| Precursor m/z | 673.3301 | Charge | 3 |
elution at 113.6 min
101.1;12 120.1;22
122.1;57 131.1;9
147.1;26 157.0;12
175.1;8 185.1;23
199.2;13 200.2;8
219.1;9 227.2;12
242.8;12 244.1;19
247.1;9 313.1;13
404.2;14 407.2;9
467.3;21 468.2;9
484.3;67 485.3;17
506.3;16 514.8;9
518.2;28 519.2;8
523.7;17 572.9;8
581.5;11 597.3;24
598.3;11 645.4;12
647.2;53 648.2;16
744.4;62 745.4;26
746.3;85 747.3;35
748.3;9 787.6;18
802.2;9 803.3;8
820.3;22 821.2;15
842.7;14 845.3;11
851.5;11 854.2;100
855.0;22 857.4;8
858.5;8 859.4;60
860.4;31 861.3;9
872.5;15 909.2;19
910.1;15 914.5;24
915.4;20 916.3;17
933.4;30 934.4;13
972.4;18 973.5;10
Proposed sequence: GM(+15.99)GMNSPELLLLVENC(+57.02)PK 0.50 / GMGM(+15.99)NSPELLLLVENC(+57.02)PK 0.45
Localization is not certain.
Species: Mus musculus
Peak labels, taking the likeliest candidate: 147.1 is y1; 244.1 is y2; 404.2 is y3; 467.3 is b9²⁺; 514.8 is b10-H2O²⁺; 518.2 is y4; 519.2 is y4 iso1; 523.7 is b10²⁺; 647.2 is y5; 648.2 is y5 iso1; 746.3 is y6; 747.3 is y6 iso1; 802.2 is b8-H2O; 820.3 is b8; 821.2 is b8 iso1; 859.4 is y7; 860.4 is y7 iso1; 933.4 is b9; 934.4 is b9 iso1; 972.4 is y8; 973.5 is y8 iso1

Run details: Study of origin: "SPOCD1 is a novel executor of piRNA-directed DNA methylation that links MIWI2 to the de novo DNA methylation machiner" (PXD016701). The sample material stems from Mus musculus. The digesting enzyme was trypsin. Measured on Orbitrap Fusion Lumos (HCD). Fragment m/z values are accurate only to about 0.5.